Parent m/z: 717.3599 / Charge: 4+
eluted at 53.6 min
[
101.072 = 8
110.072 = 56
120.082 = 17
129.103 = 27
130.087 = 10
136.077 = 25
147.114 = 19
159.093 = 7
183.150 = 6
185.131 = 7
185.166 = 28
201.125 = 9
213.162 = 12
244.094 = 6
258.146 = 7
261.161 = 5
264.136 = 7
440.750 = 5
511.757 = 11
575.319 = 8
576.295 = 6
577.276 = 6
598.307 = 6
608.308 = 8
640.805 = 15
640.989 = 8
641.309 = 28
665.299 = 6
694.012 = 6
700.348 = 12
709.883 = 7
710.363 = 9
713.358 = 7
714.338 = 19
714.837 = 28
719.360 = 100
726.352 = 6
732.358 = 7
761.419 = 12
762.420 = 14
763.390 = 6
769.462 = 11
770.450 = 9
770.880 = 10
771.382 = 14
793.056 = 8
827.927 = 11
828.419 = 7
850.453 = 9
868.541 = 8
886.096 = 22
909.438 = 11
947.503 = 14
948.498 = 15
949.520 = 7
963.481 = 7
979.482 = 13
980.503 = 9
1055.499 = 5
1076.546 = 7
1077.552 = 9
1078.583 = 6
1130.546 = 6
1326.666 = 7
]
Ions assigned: 147.114 (y1 +K); 575.319 (y6); 761.419 (y8 +SV); 947.503 (y9 +W); 1076.546 (y10 +E); 771.382 (y20^3); 213.162 (b2 +LV); 511.757 (b9^2); 640.805 (b11^2 +EE); 714.338 (b12^2 +F); 770.880 (b13^2 +L); 129.103 (y1-H2O); 130.087 (y1-NH3); 258.146 (y2-NH3); 598.307 (y11-H2O^2); 185.166 (a2); 101.072 (imm Q); 110.072 (imm H); 120.082 (imm F); 159.093 (imm W); 714.837 (b12^2 isotope)
Match: LVADRNTHDEEFLIHEWSVTAAGQK
Conf.: 90%
Next best: none in contention
Mods: none
Chemical formula: C126H192N36O41
Monoisotopic mass: 2865.4046 Da
Explained intensity: 41%
Bond coverage: 11 of 24
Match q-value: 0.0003
Protein match: Cytochrome c oxidase assembly factor 1 (COA1, P40452)
Residues: 161-185
Species: Saccharomyces cerevisiae
Order not fixed by the main ion series: L1-V2, A3-R5, N6-D9, I14-H15, S18-V19, T20-Q24

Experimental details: Sample organism: Saccharomyces cerevisiae. The sample: material: mitochondria; genotype: fmp40 deletion; method: Orbitrap Exploris 480, DDA positive mode. Proteins were cut into peptides with trypsin. Fragmentation mode: HCD.